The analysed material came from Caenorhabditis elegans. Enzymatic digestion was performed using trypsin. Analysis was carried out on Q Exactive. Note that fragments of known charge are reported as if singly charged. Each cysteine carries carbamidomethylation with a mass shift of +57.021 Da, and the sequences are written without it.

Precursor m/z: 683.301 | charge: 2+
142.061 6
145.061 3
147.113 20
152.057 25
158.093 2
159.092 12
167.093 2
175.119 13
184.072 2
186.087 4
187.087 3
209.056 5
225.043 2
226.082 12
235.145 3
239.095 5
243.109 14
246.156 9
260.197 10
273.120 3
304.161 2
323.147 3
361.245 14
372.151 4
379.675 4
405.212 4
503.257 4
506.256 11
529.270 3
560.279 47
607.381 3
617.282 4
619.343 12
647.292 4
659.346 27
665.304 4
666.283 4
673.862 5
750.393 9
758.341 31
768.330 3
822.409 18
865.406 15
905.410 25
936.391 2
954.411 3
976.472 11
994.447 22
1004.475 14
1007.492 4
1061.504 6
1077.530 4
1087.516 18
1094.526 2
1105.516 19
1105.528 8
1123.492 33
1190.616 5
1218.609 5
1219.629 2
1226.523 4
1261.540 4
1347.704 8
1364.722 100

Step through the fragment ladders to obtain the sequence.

The precursor, m/z 683.301 with charge state 2+, has neutral mass 1364.587 Da.

From a start of water plus a proton (19.018), the y ions read from the C-terminal end:
y1 175.119: +156.101 = R
y2 304.161: +129.042 = E
y3 405.212: +101.051 = T
y4 506.256: +101.044 = T
y5 619.343: +113.087 = L/I
y7 865.406: +246.063 = a gap (could be D + M, in either order)
y8 994.447: +129.041 = E
y9 1123.492: +129.045 = E
Difference between MH+ and the last y ion: 242.10 = a gap (could be N + Q, in either order)

b series | from N-terminus | start H+ (1.007):
b2 243.109: +242.102 = a gap (could be N + Q, in either order)
b3 372.151: +129.042 = E

Combined: <242.102>EE<246.063>LTTER. These steps give only the mass of each gap. Leu and Ile weigh the same, so both are written L.

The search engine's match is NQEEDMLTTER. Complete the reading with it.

Gap 242.102 -> NQ (242.102)
Gap 246.063 -> DM (246.067)
The peptide's calculated mass is 1364.588 Da.

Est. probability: 0.99
Identified fragments:
1123.492  y9
994.447  y8
865.406  y7
243.109  b2
175.119  y1
619.343  y5
226.082  b2-NH3
506.256  y4
405.212  y3
372.151  b3
158.093  y1-NH3
304.161  y2